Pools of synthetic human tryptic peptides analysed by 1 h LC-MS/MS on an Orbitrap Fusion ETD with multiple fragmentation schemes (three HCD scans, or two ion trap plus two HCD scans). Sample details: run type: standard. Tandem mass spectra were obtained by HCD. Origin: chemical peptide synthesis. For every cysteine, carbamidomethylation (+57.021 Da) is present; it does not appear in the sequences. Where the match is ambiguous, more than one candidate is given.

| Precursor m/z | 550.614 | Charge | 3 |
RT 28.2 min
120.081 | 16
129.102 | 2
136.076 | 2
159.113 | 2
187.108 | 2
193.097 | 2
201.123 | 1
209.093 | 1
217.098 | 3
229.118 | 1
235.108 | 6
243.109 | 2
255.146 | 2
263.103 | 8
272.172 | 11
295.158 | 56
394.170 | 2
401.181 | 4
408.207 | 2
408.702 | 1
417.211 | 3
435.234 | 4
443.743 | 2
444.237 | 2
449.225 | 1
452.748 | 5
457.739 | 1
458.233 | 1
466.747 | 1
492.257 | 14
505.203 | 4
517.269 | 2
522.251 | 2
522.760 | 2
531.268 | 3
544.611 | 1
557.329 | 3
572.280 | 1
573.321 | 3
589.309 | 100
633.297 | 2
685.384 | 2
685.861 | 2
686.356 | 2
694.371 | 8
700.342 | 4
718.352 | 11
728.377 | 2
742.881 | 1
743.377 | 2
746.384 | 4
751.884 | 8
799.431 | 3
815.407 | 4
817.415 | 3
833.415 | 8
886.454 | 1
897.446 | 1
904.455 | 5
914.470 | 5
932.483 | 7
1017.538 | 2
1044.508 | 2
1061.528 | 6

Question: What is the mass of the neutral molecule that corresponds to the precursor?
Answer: The neutral mass is 1648.820 Da, from (m/z − 1.00728) × 3.

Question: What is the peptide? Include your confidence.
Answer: FDNQKLSVEPGYPR [high]

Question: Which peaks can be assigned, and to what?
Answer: 120.08 F immonium; 136.08 Y immonium; 159.11 internal SV-CO; 187.11 internal SV; 201.12 internal LS; 229.12 internal VE; 235.11 a(2); 243.11 internal NQ; 255.15 y(2)-NH3; 263.10 b(2); 272.17 y(2); 295.16 y(5) 2+; 408.21 b(7)-H2O 2+; 408.70 b(7)-NH3 2+; 417.21 b(7) 2+; 435.23 y(3); 457.74 b(8)-H2O 2+; 458.23 b(8)-NH3 2+; 466.75 b(8) 2+; 492.26 y(4); 505.20 b(4); 531.27 b(9) 2+; 544.61 precursor-H2O 3+; 572.28 y(5)-NH3; 573.32 y(10) 2+; 589.31 y(5); 633.30 b(5); 685.86 y(12)-NH3 2+; 694.37 y(12) 2+; 700.34 y(6)-H2O; 718.35 y(6); 728.38 b(6)-H2O; 742.88 y(13)-H2O 2+; 743.38 y(13)-NH3 2+; 746.38 b(6); 751.88 y(13) 2+; 815.41 b(7)-H2O; 817.42 y(7); 833.42 b(7); 904.46 y(8); 914.47 b(8)-H2O; 932.48 b(8); 1017.54 y(9); 1044.51 b(9)-NH3; 1061.53 b(9)

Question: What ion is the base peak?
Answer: m/z 589.309: y(5), the last 5 residues (PGYPR), charge 1+.

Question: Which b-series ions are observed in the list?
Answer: b2, b4, b5, b6, b7, b8 and b9.

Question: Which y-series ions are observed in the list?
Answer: y2, y3, y4, y5, y6, y7, y8, y9, y10, y12 and y13.